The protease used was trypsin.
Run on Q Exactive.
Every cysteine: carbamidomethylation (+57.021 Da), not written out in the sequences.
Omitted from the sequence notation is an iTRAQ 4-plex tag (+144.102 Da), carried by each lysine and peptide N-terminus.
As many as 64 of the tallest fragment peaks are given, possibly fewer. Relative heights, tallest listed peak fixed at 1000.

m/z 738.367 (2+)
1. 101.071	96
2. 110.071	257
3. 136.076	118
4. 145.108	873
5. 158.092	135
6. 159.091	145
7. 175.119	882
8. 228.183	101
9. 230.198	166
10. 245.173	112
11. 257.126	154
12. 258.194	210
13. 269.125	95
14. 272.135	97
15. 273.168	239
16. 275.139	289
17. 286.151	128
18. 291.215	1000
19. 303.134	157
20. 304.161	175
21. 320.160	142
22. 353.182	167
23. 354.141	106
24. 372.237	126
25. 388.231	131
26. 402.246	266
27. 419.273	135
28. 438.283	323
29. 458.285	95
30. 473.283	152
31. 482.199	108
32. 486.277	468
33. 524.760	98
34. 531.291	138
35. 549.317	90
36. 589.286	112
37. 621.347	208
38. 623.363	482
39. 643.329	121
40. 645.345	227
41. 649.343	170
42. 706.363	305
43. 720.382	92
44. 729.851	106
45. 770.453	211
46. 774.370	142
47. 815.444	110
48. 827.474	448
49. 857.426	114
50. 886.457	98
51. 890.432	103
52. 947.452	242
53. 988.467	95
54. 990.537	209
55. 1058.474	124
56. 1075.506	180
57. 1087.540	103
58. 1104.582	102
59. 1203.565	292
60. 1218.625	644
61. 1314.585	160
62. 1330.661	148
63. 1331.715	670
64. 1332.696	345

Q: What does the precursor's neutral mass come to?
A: Using (m/z − 1.00728) × 2, the mass is 1474.719 Da.

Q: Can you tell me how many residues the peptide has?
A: It has 11 residues.

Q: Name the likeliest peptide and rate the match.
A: QQQGGMINWNR
Estimated confidence: 0.99

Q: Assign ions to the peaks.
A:
mz,ion
101.071,imm Q
145.108,intact tag
158.092,y1-NH3
159.091,imm W
175.119,y1
245.173,a1
272.135,y2-NH3
273.168,b1
589.286,y4
643.329,b5
729.851,precursor-NH3++
774.370,b6
890.432,y7
947.452,y8
1058.474,y9-NH3
1075.506,y9
1203.565,y10

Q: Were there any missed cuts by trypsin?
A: None were missed.